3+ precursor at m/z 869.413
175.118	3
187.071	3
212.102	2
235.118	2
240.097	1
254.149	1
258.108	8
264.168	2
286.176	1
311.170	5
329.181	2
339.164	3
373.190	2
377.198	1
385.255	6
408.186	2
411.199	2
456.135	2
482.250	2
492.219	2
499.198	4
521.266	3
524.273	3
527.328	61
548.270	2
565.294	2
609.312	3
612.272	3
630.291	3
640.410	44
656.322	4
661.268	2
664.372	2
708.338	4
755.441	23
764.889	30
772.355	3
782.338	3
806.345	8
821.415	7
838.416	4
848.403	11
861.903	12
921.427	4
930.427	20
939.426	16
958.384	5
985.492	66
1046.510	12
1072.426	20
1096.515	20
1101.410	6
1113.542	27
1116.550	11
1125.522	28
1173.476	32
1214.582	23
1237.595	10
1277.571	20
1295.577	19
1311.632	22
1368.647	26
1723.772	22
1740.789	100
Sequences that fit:
1. EGAVC[+57.0215]LVHPTC[+71.0371]GPTQDDDIPGVVR	75%
Identified fragments: y1 175.118 | b2 187.071 | HP internal 235.118 | b3-H2O 240.097 | PGV internal 254.149 | b3 258.108 | y5 2+ 264.168 | b4-H2O 339.164 | VC[+57.0215]L internal 373.190 | b5-H2O 499.198 | y5 527.328 | y10-H2O 2+ 548.270 | b6-H2O 612.272 | b6 630.291 | y6 640.410 | y12 2+ 656.322 | y7 755.441 | b8-H2O 848.403 | y16-H2O 2+ 861.903 | y17-H2O 2+ 930.427 | y17 2+ 939.426 | y9 985.492 | b10-H2O 1046.510 | y10-NH3 1096.515 | y10 1113.542 | y20-H2O 2+ 1116.550 | y20 2+ 1125.522 | y11 1214.582 | b12-H2O 1277.571 | b12 1295.577 | y12 1311.632 | y13 1368.647 | y16-NH3 1723.772 | y16 1740.789

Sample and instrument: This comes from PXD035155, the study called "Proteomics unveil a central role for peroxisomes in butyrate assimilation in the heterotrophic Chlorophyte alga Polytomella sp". The analysed material came from Polytomella sp. SAG 198.80. Sample conditions: strain: SAG 198.80; material: cells; medium: HBP medium with butyrate (1 gC/L); time: exponential growth phase. Peptides were generated by digestion with trypsin. Acquisition instrument: Q Exactive HF.